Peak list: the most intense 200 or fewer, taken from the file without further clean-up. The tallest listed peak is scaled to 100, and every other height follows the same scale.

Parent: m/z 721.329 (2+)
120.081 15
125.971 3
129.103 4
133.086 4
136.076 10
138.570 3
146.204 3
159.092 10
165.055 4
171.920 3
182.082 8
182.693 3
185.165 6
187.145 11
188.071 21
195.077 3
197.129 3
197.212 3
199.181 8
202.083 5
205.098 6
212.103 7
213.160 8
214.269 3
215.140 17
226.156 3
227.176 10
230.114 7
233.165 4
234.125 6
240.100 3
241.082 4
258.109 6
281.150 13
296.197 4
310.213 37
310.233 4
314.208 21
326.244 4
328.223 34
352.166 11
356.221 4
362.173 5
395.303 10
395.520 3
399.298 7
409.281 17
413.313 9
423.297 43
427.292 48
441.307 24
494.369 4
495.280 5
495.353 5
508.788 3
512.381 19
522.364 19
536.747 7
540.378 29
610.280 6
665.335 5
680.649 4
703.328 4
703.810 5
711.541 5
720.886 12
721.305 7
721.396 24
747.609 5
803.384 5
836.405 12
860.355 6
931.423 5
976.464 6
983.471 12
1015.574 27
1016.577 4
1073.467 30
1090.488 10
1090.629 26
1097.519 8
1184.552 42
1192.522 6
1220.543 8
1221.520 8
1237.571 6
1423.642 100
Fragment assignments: {"205.098": "y1", "352.166": "y2", "836.405": "y6", "983.471": "y7", "1097.519": "y8", "1184.552": "y9", "258.109": "b2", "1090.488": "b9", "1237.571": "b10", "240.100": "b2-H2O", "241.082": "b2-NH3", "860.355": "b7-NH3", "1073.467": "b9-NH3", "536.747": "b9-H2O²⁺", "1220.543": "b10-NH3", "610.280": "b10-H2O²⁺", "230.114": "a2", "120.081": "Imm-F", "159.092": "Imm-W"}
Matches:
1) QESNFDRVNFW (prob. 99%)
Mods: none
Theoretical neutral mass: 1440.6422 Da
Matched intensity: 21%
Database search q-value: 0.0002
Organism: Homo sapiens

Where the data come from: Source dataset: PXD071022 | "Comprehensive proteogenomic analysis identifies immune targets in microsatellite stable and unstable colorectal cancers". The material is from Homo sapiens. Sample conditions: material: primary tumor tissue (colon); clinical group: colorectal signet ring cell carcinoma; extract: HLA class I peptides (W6/32 immunoprecipitation). Protease digestion: not performed. The mass spectrometer used for acquisition was Orbitrap Ascend.